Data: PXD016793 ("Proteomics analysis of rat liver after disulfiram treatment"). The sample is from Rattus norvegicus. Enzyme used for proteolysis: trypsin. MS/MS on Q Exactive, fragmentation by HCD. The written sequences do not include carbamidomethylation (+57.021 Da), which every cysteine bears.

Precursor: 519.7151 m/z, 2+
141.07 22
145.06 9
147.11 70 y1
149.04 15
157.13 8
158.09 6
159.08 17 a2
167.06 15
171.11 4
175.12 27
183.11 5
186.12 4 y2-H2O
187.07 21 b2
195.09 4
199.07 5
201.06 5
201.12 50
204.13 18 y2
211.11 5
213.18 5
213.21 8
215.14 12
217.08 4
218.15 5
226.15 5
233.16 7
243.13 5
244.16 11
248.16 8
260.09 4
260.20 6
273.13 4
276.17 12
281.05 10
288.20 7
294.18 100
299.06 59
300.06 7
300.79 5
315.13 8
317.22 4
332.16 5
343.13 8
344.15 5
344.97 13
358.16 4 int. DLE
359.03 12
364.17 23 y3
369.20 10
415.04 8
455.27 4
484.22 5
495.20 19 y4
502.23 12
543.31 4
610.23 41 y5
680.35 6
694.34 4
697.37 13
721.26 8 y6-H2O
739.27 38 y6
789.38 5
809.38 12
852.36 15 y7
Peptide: ADLEDMCGK
P(correct): 99%
Formula: C40H67N11O17S2; Mass error: -0.1 ppm; Explained intensity: 31%; Backbone bonds with an ion: 7 of 8; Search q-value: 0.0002; Organism: Rattus norvegicus; Precursor neutral mass: 1037.416 Da; Residues the ladder does not order: A1-D2